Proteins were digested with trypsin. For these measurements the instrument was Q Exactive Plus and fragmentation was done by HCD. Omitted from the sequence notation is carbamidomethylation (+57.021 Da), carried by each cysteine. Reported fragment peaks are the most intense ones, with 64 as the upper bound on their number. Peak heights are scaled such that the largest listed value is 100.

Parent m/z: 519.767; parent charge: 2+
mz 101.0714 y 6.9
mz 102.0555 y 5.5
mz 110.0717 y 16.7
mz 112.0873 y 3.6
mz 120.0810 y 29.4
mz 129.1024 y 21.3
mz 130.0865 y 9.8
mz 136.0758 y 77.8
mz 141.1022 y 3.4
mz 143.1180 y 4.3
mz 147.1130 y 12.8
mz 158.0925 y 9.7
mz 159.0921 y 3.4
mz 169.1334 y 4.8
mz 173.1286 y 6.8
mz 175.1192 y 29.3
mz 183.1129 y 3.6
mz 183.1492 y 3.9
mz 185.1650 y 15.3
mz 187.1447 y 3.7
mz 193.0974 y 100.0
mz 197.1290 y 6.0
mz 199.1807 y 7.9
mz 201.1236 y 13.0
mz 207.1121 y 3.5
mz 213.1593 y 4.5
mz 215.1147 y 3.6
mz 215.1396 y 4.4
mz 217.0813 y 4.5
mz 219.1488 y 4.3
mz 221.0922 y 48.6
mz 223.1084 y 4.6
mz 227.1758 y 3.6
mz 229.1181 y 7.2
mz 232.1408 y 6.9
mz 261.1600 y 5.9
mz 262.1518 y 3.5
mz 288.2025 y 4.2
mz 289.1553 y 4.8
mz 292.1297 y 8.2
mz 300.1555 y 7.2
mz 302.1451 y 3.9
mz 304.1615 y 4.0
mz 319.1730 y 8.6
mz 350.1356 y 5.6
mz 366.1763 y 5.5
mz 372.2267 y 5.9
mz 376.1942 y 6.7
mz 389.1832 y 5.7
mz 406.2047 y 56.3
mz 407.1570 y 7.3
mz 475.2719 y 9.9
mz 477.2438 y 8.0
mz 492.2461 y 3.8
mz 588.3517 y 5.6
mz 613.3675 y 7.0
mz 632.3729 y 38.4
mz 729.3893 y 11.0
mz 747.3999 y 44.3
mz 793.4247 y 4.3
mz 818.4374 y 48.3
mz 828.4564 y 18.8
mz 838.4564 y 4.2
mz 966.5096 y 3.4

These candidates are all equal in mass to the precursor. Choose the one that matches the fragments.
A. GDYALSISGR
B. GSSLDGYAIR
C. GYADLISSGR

Answer: C
Series b and y, matched ions: 5 for A, 2 for B and 10 for C.

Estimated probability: 0.99
Fragment assignments:
- 175.12: y1 +R
- 232.14: y2 +G
- 319.17: y3 +S
- 406.20: y4 +S
- 632.37: y6 +LI
- 747.40: y7 +D
- 818.44: y8 +A
- 221.09: b2 +GY
- 292.13: b3 +A
- 407.16: b4 +D
- 158.09: y1-NH3
- 215.11: y2-NH3
- 302.15: y3-NH3
- 729.39: y7-H2O
- 193.10: a2
- 173.13: int. IS-CO
- 183.11: int. IS-H2O
- 199.18: int. LI-CO
- 201.12: int. IS
- 227.18: int. LI
- 229.12: int. DL
- 300.16: int. ADL
- 350.14: int. YAD
- 112.09: imm R-NH3
- 136.08: imm Y